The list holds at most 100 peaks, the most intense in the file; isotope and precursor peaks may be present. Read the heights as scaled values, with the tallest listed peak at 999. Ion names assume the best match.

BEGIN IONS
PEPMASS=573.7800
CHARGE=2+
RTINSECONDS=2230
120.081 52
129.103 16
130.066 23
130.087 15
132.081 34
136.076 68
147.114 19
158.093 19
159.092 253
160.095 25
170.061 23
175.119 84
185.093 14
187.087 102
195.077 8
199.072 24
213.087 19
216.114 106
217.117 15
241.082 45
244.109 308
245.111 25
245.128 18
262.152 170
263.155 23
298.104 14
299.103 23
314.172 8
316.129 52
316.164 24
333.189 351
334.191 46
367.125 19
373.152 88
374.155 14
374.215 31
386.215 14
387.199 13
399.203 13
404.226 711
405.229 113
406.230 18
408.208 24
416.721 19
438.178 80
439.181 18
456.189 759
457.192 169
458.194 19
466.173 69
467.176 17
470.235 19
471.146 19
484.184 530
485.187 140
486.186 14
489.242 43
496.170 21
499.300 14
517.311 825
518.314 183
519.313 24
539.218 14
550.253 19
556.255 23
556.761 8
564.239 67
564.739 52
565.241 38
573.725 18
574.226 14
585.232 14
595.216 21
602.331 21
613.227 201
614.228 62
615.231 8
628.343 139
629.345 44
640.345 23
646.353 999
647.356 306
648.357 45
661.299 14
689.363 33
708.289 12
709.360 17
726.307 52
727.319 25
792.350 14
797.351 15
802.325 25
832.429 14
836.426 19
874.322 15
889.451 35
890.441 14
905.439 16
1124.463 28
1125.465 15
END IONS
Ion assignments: 175.119 (y1 +R), 262.152 (y2 +S), 333.189 (y3 +A), 404.226 (y4 +A), 517.311 (y5 +L), 646.353 (y6 +Q[Deamidated]), 832.429 (y7 +W), 416.721 (y7++), 889.451 (y8 +G), 158.093 (y1-NH3), 245.128 (y2-NH3), 316.164 (y3-NH3), 386.215 (y4-H2O), 387.199 (y4-NH3), 499.300 (y5-H2O), 628.343 (y6-H2O), 408.208 (y7-NH3++), 241.082 (b2-NH3), 298.104 (b3-NH3), 484.184 (b4-NH3), 613.227 (b5-NH3), 726.307 (b6-NH3), 797.351 (b7-NH3), 216.114 (int GW-CO), 244.109 (int GW), 314.172 (int Q[Deamidated]LA), 316.129 (int WQ[Deamidated]), 373.152 (int EGW), 159.092 (imm W), 160.095 (imm W isotope), 217.117 (int GW-CO isotope), 245.111 (int GW isotope), 263.155 (y2 isotope), 334.191 (y3 isotope), 374.155 (int EGW isotope), 405.229 (y4 isotope), 406.230 (y4 2nd isotope), 485.187 (b4-NH3 isotope), 486.186 (b4-NH3 2nd isotope), 518.314 (y5 isotope), 519.313 (y5 2nd isotope), 614.228 (b5-NH3 isotope), 615.231 (b5-NH3 2nd isotope), 629.345 (y6-H2O isotope), 647.356 (y6 isotope), 648.357 (y6 2nd isotope)
Candidates:
#1 QEGWQ[Deamidated]LAASR	almost certain, 99%
Mass error: -0.9 ppm | Matched intensity: 73% | From protein: Decapping and exoribonuclease protein (DXO, O77932) | Protein positions: 146-155 | Taxon: Homo sapiens | Order not fixed by the main ion series: Q1-E2

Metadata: The sample was taken from Homo sapiens. Digested with trypsin. These are HCD spectra.